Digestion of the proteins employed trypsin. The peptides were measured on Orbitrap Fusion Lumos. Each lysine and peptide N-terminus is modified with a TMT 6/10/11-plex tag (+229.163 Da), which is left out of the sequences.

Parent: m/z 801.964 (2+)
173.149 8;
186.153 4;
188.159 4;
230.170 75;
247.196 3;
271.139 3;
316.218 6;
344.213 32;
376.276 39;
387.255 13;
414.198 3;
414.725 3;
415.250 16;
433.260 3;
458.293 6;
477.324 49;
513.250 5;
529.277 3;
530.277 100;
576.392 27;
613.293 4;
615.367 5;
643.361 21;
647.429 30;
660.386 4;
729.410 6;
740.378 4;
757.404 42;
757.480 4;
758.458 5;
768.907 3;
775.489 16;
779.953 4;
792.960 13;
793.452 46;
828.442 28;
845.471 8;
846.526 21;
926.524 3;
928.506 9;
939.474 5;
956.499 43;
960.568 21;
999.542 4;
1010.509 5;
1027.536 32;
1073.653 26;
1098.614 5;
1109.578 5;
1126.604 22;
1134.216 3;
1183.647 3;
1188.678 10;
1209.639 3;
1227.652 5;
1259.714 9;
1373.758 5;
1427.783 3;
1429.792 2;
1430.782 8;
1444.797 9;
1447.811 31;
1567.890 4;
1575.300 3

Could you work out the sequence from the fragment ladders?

Precursor (2+) at m/z 801.964: neutral mass 1601.913 Da.

The y series is read from the C-terminus and starts from water plus a proton (19.018):
y1 376.276: +357.258 = K(+229.16)
y2 477.324: +101.048 = T
y3 576.392: +99.068 = V
y4 647.429: +71.037 = A
y5 775.489: +128.060 = Q
y6 846.526: +71.037 = A
y7 960.568: +114.042 = N
y8 1073.653: +113.085 = L/I
y9 1188.678: +115.025 = D
y10 1259.714: +71.036 = A
What is left from the last y ion to MH+: 343.21 = N with the terminal +229.16

b ions read from the N-terminal end; the starting point is a proton (1.007):
b1 344.213: +343.206 = N with the terminal +229.16
b2 415.250: +71.037 = A
b3 530.277: +115.027 = D
b4 643.361: +113.084 = L/I
b5 757.404: +114.043 = N
b6 828.442: +71.038 = A
b7 956.499: +128.057 = Q
b8 1027.536: +71.037 = A
b9 1126.604: +99.068 = V
b10 1227.652: +101.048 = T
Last b ion to whole peptide (MH+, less water): 357.26 = K(+229.16)

The spectrum is assigned to NADLNAQAVTK, calculated mass 1601.914 Da. These steps cannot tell L from I.

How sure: 99%
Interpreted peaks: 376.276 [y_1], 477.324 [y_2], 576.392 [y_3], 647.429 [y_4], 775.489 [y_5], 846.526 [y_6], 960.568 [y_7], 1073.653 [y_8], 1188.678 [y_9], 1259.714 [y_10], 344.213 [b_1], 415.250 [b_2], 530.277 [b_3], 643.361 [b_4], 757.404 [b_5], 828.442 [b_6], 956.499 [b_7], 1027.536 [b_8], 1126.604 [b_9], 1227.652 [b_10], 757.480 [y_5-H2O], 758.458 [y_5-NH3], 513.250 [b_3-NH3], 740.378 [b_5-NH3], 939.474 [b_7-NH3], 1010.509 [b_8-NH3], 1109.578 [b_9-NH3], 1209.639 [b_10-H2O], 316.218 [a_1], 387.255 [a_2], 615.367 [a_4], 729.410 [a_5], 928.506 [a_7], 999.542 [a_8], 1098.614 [a_9], 792.960 [p-H2O(2+)], 793.452 [p-NH3(2+)], 271.139 [int. AQA], 414.198 [int. ADLN], 230.170 [intact tag]